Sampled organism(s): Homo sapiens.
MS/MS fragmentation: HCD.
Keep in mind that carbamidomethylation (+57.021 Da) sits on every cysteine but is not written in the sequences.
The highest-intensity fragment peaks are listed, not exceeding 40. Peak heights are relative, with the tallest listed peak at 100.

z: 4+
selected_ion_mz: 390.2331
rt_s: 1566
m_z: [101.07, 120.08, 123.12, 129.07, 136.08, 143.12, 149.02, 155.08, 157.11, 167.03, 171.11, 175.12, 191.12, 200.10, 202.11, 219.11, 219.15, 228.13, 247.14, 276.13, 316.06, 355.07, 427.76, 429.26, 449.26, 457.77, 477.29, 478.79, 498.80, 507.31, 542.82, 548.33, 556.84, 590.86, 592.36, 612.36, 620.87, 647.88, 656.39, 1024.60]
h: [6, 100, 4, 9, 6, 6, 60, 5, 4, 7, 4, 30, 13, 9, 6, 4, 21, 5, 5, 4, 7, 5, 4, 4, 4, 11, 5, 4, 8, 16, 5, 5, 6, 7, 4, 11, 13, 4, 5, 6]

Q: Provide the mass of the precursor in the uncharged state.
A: 1556.903 Da, calculated as (m/z − 1.00728) × 4.

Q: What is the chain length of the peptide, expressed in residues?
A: Number of residues: 14.

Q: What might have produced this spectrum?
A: VFAGAVVAAVRWRR - very strong

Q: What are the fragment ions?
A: 120.08 (F immonium), 175.12 (y1), 219.15 (a2), 507.31 (y8 2+), 620.87 (y11 2+), 191.12 (int FA-CO), 612.36 (y11-NH3 2+), 457.77 (y7 2+), 129.07 (int AG), 200.10 (int AGA), 498.80 (y8-NH3 2+), 556.84 (y9 2+), 143.12 (int AV-CO), 101.07 (int AG-CO), 228.13 (int GAV), 548.33 (y9-NH3 2+), 656.39 (y12 2+), 247.14 (b2), 157.11 (y1-H2O), 592.36 (y10 2+), 171.11 (int AV), 219.11 (int FA), 449.26 (y7-NH3 2+), 647.88 (y12-NH3 2+), 276.13 (int FAG)

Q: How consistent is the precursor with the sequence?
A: Calculated m/z: 390.2336; error: -1.2 ppm.

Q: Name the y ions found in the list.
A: y1, y7, y8, y9, y10, y11 and y12.